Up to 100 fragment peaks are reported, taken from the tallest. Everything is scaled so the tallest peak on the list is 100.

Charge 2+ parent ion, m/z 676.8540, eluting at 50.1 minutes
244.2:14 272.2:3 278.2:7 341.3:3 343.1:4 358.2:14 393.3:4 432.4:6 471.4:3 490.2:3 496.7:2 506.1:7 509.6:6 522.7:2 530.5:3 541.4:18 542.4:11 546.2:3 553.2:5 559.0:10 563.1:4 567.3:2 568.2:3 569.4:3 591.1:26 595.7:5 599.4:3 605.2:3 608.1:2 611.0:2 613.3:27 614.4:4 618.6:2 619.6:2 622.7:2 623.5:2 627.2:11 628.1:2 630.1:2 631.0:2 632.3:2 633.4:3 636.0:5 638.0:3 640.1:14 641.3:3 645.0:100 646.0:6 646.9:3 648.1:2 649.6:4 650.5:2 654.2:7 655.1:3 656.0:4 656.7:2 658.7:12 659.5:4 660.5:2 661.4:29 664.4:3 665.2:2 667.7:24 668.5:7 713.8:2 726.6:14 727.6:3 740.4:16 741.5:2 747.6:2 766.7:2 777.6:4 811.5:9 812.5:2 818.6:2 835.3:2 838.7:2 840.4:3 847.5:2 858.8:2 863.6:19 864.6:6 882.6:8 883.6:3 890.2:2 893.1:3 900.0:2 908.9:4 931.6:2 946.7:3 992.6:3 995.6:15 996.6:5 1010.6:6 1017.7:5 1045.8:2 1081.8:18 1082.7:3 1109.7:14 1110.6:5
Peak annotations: {"y3 +NPK": 358.2, "y4 +I": 471.4, "y5 +A": 542.4, "y6 +A": 613.3, "y7 +I": 726.6, "y8 +H": 863.6, "y9 +M(+15.99)": 1010.6, "y10 +A": 1081.8, "y10^2": 541.4, "y11^2 +V": 591.1, "b2 +(+57.02)-DV": 272.2, "b4 +AM(+15.99)": 490.2, "b5 +H": 627.2, "b6 +I": 740.4, "b7 +A": 811.5, "b8 +A": 882.6, "b9 +I": 995.6, "b10 +N": 1109.7, "y3-NH3": 341.3, "a5": 599.4, "y2 or a2": 244.2, "y6 M+1": 614.4, "b5 M+1": 628.1, "y7 M+1": 727.6, "b6 M+1": 741.5, "b7 M+1": 812.5, "b8 M+1": 883.6, "b9 M+1": 996.6, "y10 M+1": 1082.7, "b10 M+1": 1110.6}
Ranked matches:
- (+57.02)-DVAM(+15.99)HIAAINPK (confidence 70%)
- something unlisted (confidence 30%)
Precursor neutral mass: 1351.693 Da

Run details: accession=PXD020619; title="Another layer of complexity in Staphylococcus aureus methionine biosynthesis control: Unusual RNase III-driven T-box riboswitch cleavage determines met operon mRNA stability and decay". Taxonomy: Staphylococcus aureus subsp. aureus str. Newman. Sample details: strain: Newman; material: cells; medium: chemically defined medium without methionine; treatment: methionine addition after methionine deprivation; dose: 10 mM methionine; time: 60 min after methionine addition; method: Orbitrap Elite, label-free. Protease: trypsin. Fragmentation mode: CID. Expect fragment mass errors of up to 0.5 m/z.